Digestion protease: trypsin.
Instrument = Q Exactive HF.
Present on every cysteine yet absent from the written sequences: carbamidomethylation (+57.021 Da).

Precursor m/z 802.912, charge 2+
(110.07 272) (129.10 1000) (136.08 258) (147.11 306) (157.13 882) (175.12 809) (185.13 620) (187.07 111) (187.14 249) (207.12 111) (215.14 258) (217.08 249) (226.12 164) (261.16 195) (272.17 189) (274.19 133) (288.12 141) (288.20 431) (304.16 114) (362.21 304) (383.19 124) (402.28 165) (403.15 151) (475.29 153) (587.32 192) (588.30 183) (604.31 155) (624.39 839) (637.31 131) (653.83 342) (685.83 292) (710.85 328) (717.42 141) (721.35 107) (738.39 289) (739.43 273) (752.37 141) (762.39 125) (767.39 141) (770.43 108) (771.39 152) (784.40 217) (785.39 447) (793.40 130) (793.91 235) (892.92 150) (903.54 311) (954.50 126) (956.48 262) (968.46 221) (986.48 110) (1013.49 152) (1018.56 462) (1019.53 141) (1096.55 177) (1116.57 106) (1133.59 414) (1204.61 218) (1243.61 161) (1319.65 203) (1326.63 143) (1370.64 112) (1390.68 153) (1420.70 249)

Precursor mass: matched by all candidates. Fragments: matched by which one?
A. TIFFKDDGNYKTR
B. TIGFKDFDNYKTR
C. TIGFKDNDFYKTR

A; TIFFKDDGNYKTR. How many b and y ions does each candidate match? 9 for A, 4 for B and 4 for C.

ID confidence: confident, 99%
Ions assigned: 136.08 -> imm. Y; 175.12 -> y1; 187.14 -> a2; 215.14 -> b2; 362.21 -> b3; 738.39 -> y6; 752.37 -> y12++; 793.91 -> parent-H2O++; 968.46 -> y8; 1096.55 -> y9; 1243.61 -> y10; 1390.68 -> y11